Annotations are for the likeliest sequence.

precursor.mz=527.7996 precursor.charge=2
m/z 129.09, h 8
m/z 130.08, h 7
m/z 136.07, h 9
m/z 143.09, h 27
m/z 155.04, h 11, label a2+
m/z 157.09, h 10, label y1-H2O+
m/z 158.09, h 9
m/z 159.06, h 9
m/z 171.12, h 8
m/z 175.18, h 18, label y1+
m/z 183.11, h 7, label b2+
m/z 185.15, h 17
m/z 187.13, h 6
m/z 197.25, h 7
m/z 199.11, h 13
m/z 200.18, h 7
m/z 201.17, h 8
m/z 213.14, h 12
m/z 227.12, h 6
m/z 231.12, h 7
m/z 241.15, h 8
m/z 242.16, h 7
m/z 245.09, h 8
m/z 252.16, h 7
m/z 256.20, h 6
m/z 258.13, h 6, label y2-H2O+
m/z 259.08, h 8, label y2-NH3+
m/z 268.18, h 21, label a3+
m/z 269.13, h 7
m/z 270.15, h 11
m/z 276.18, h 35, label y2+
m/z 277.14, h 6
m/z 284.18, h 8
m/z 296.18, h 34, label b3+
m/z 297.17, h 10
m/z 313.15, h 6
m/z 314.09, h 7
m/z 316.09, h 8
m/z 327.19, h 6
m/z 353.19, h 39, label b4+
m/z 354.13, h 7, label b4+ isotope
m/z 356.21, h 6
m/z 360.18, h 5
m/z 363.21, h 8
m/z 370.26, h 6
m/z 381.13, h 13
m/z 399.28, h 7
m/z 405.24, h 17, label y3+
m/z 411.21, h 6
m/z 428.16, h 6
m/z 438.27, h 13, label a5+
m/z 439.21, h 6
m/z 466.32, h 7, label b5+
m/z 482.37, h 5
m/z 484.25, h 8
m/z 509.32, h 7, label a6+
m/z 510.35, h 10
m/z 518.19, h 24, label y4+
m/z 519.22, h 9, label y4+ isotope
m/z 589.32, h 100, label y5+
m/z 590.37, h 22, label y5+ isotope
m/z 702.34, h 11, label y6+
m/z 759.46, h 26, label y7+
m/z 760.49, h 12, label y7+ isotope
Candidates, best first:
* [Ammonia-loss]-QAIGIALETR | 99%
Elemental formula: C46H79N13O15
Calculated mass: 1053.5819 Da
Error: +2.6 ppm
Intensity explained: 56%
Cleavages seen: 8 of 9
Protein: 26S proteasome non-ATPase regulatory subunit 1 (Psmd1, Q3TXS7)
Protein positions: 149-158
Taxon: Mus musculus
Neutral mass: 1053.585 Da
Residues whose order the peaks leave open: Q1-A2

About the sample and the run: The analysed material came from Mus musculus. The sample: material: spinal cord lysate; extract: SDS-PAGE gel slice, in-gel trypsin digest. MS/MS acquired on Orbitrap Fusion Lumos. Fragment masses are of low resolution, good to about 0.5 m/z.